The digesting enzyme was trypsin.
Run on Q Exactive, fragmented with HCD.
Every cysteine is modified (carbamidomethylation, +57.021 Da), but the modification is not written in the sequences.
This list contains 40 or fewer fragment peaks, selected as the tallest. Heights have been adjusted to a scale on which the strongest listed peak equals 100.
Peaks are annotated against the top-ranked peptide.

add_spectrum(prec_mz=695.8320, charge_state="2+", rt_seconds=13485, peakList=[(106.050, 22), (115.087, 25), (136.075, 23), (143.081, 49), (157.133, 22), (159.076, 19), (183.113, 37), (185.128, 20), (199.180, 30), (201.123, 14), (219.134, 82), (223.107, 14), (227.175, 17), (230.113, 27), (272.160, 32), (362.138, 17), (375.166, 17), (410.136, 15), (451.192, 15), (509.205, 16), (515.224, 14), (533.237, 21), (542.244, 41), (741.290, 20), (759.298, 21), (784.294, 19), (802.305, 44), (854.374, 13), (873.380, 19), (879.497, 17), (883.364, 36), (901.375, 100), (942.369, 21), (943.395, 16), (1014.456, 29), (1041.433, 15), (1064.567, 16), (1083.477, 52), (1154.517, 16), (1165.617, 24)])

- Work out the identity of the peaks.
  b8 (901.375); y2 (219.134); b10-H2O (1083.477); b2 (143.081); b7 (802.305); b8-H2O (883.364); y3-H2O (272.160); b9 (1014.456); b3 (230.113); a2 (115.087); Imm-Y (136.075); y1 (106.050); internal AI-CO (157.133); internal AI (185.128); internal AS (159.076); b7-H2O (784.294); a8 (873.380); b4-H2O (375.166); internal DM[Oxidation]V (362.138); b11-H2O (1154.517); internal FDM[Oxidation]V (509.205); internal FDM[Oxidation] (410.136); y2-H2O (201.123)

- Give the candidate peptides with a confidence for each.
  1. AASYFDM[Oxidation]VISAIS: firm

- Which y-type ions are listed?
  y1 and y2.

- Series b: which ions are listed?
  b2, b3, b7, b8 and b9.

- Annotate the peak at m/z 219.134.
  The peak at m/z 219.134 is assigned to y2, which represents the last 2 residues (IS), charge 1+.

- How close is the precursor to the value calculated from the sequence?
  That is an error of +0.6 ppm, since the calculated m/z is 695.8316.